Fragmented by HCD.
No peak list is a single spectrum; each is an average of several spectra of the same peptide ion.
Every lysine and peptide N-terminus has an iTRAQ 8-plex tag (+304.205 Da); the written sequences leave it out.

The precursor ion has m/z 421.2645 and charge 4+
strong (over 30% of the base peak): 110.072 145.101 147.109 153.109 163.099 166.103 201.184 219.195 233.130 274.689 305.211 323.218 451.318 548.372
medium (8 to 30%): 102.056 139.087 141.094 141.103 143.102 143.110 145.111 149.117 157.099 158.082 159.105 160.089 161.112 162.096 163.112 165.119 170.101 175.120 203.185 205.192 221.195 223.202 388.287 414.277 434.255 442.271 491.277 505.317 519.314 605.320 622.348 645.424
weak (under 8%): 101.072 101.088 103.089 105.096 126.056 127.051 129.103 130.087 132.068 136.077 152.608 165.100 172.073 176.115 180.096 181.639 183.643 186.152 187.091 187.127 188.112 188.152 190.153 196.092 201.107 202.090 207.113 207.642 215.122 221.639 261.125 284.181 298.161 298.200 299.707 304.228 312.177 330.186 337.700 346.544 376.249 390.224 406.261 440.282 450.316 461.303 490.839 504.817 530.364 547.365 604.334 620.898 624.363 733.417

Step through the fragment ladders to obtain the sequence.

With m/z 421.2645 and charge 4+, the precursor has a neutral mass of 1681.029 Da.

Take water plus a proton (19.018) as the start and read the y series from the C-terminus:
y1 451.318: +432.300 = K(+304.21)
y2 548.372: +97.054 = P
y3 645.424: +97.052 = P
How far from the last y ion to MH+? 1036.61 = residues not identified by this step

b series, N-terminal end first, starting from the mass of a proton (1.007):
b1 434.255: +433.248 = E with the terminal +304.21
b2 491.277: +57.022 = G
b3 605.320: +114.043 = N

From b 605.320, y 645.424 and the neutral mass: 432.30 = K(+304.21)

The matched peptide is EGNKPPK, calculated mass 1681.029 Da.

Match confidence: 99%
Ion assignments: {"y1": 451.318, "y2": 548.372, "y2²⁺": 274.689, "y3": 645.424, "y3²⁺": 323.218, "b1": 434.255, "b2": 491.277, "b3": 605.320, "b4²⁺": 519.314, "y2-H2O": 530.364, "a1": 406.261, "E immonium": 102.056, "whole tag": 305.211}